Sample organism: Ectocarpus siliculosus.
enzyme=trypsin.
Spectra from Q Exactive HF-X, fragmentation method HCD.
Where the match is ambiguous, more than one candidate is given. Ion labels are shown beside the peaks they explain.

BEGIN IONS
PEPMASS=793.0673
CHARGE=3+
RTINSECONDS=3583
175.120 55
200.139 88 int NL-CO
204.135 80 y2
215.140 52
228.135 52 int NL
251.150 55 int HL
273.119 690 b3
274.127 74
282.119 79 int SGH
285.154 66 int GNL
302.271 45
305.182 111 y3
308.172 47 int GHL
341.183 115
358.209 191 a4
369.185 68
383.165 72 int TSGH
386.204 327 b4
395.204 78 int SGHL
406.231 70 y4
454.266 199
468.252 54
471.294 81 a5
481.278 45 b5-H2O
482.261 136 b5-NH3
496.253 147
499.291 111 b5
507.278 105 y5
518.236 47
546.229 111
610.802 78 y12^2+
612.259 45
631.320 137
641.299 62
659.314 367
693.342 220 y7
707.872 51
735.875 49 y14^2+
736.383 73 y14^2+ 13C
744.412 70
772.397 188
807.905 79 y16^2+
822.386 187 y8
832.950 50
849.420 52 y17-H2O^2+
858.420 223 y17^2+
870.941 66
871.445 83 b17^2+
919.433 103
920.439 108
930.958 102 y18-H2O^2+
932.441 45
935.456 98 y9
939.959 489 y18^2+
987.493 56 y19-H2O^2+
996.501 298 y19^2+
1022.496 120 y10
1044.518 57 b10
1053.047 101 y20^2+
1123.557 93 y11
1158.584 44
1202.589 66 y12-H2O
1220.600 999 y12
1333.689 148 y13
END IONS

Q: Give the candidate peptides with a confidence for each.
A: TGNLLYTSGHLPTSLEGETTTGK, probability 0.99

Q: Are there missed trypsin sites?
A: The peptide contains none.